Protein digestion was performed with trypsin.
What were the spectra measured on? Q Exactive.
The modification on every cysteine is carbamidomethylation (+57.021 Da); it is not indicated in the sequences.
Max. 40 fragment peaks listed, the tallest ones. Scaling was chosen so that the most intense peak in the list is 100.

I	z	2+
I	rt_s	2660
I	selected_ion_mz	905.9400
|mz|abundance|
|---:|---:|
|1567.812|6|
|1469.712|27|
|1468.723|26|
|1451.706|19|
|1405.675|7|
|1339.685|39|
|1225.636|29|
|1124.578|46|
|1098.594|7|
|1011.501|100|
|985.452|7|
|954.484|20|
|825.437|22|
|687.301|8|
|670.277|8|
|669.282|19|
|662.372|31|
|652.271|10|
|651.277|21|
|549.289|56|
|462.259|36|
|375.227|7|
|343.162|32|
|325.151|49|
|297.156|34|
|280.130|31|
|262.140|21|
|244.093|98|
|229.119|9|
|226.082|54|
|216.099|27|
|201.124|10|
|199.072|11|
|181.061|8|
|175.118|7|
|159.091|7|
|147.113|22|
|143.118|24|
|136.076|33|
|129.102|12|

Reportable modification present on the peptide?
No, none.

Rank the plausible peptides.
* ENVENTLGEYLSSLDK, 0.99

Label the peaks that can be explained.
147.113 = y(1) | 262.140 = y(2) | 375.227 = y(3) | 462.259 = y(4) | 549.289 = y(5) | 662.372 = y(6) | 825.437 = y(7) | 954.484 = y(8) | 1011.501 = y(9) | 1124.578 = y(10) | 1225.636 = y(11) | 1339.685 = y(12) | 1468.723 = y(13) | 244.093 = b(2) | 343.162 = b(3) | 687.301 = b(6) | 129.102 = y(1)-H2O | 1451.706 = y(13)-NH3 | 226.082 = b(2)-H2O | 325.151 = b(3)-H2O | 669.282 = b(6)-H2O | 670.277 = b(6)-NH3 | 216.099 = a(2) | 201.124 = internal-LS | 229.119 = internal-VE | 136.076 = immonium Y

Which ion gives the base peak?
m/z: 1011.501 | Ion: y(9) | Description: the last 9 residues (GEYLSSLDK), charge 1+

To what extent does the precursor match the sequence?
The m/z should be 905.9389 in theory, so the error is +1.2 ppm.

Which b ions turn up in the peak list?
b2, b3 and b6.